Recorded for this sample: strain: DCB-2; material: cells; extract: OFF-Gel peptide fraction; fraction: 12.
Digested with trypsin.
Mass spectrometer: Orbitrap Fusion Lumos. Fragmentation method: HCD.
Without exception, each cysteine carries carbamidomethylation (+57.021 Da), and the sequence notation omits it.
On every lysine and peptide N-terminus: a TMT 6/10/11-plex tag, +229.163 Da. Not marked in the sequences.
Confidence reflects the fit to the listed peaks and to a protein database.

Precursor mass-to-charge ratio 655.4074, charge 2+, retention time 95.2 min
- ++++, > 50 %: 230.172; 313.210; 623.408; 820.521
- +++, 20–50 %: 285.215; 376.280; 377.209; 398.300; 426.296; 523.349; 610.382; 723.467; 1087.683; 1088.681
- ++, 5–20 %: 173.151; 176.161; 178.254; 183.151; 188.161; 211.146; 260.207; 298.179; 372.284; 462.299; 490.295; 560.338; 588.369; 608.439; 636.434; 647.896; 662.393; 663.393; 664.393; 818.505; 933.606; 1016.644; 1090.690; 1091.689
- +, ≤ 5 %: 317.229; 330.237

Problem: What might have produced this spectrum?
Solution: M[Oxidation]LPLSFK
Probability correct: 0.99

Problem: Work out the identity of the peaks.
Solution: 376.280 [y1 +K] | 523.349 [y2 +F] | 610.382 [y3 +S] | 723.467 [y4 +L] | 820.521 [y5 +P] | 933.606 [y6 +L] | 377.209 [b1 +M[Oxidation]] | 490.295 [b2 +L] | 426.296 [b2-CH4SO] | 636.434 [b4-CH4SO] | 462.299 [a2] | 623.408 [p-CH4SO²⁺] | 298.179 [internal PLS] | 230.172 [tag ion]

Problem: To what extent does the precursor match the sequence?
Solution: m/z calculated: 655.4013. Resulting error: +9.2 ppm.

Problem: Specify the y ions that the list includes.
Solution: y1, y2, y3, y4, y5 and y6.

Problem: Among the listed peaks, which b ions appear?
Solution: b1 and b2.